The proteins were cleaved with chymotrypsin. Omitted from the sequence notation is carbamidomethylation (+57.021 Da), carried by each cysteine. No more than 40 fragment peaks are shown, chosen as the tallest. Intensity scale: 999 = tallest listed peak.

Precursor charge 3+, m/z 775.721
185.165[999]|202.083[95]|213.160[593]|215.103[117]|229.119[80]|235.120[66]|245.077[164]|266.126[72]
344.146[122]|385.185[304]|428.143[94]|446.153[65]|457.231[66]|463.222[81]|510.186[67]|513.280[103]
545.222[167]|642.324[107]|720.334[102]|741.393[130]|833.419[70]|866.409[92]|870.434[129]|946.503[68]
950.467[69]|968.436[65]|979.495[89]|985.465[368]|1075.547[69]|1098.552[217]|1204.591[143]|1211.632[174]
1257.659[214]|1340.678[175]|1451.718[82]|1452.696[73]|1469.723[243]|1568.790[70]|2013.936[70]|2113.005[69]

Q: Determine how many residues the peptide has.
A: It contains 20 residues.

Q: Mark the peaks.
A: 385.185: y3 +HQT | 513.280: y4 +K | 642.324: y5 +E | 741.393: y6 +V | 870.434: y7 +E | 1098.552: y9 +ID | 1211.632: y10 +L | 1469.723: y12 +EE | 1568.790: y13 +V | 2013.936: y17 | 2113.005: y18 +V | 213.160: b2 +VL | 968.436: y8-NH3 | 1451.718: y12-H2O | 1452.696: y12-NH3 | 185.165: a2 | 202.083: internal SN | 215.103: internal VD | 229.119: internal VE | 245.077: internal DE | 266.126: internal HQ | 344.146: internal VDE | 446.153: internal DESN | 457.231: internal LVDE

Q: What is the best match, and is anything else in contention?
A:
1) VLVDESNVEELIDEVEKHQT - 0.99